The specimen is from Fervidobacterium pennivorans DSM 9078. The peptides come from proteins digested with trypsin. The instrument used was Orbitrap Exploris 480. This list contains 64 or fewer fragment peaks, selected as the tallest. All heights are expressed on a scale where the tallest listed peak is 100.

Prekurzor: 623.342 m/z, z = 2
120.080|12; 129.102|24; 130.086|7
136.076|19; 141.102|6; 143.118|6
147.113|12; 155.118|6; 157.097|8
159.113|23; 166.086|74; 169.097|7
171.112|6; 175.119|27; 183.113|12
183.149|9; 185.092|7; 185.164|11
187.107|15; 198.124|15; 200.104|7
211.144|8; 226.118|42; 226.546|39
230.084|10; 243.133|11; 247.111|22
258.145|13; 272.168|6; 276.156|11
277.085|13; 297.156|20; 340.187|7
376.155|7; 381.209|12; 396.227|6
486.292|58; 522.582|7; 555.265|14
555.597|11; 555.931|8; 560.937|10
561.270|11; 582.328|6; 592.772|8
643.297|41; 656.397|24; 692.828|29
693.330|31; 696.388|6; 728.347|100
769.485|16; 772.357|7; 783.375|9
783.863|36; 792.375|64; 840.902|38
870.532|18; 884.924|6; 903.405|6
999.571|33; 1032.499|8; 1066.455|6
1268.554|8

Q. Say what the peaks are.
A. 147.113 y1, 276.156 y2, 486.292 y4, 656.397 y6, 769.485 y7, 870.532 y8, 999.571 y9, 247.111 b2, 376.155 b3, 129.102 y1-H2O, 130.086 y1-NH3, 258.145 y2-H2O, 183.113 b2-CH4SO, 696.388 b7-CH4SO

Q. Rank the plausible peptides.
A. VM(+15.99)ETLGLPIEK (0.99)

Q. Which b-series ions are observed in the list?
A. b2 and b3.